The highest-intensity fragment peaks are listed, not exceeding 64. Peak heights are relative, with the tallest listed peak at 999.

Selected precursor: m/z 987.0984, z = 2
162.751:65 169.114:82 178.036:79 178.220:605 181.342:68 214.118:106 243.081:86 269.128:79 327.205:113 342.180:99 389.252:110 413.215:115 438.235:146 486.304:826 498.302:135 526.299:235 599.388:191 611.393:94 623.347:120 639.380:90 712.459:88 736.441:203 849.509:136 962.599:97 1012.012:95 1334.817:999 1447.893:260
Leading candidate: IAQGGVLPNIQAVLLPK(+114.04)K
Est. probability: 80%
Other possibilities: IAQGGVLPNIQAVLLPKK(+114.04) - 10%
Localization is not certain.
Annotated peaks for the leading candidate:
162.751 65 none
169.114 82 none
178.036 79 none
178.220 605 none
181.342 68 none
214.118 106 int(GGV)
243.081 86 none
269.128 79 none
327.205 113 int(GGVL)
342.180 99 int(QGGV)
389.252 110 y2
413.215 115 none
438.235 146 none
486.304 826 y3
498.302 135 a6
526.299 235 b6
599.388 191 y4
611.393 94 a7
623.347 120 none
639.380 90 b7
712.459 88 y5
736.441 203 b8
849.509 136 none
962.599 97 none
1012.012 95 none
1334.817 999 y11
1447.893 260 y12

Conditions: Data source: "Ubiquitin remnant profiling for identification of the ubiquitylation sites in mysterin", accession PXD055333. Sample from Homo sapiens. Sample details: strain: HEK293T; material: cells; genotype: mysterin RING finger and ATPase mutant (H4014N/K2426A/K2775A) overexpression; extract: K-ε-GG ubiquitin remnant peptide enrichment. For digestion, trypsin was used. These are HCD spectra acquired on Orbitrap Fusion Lumos.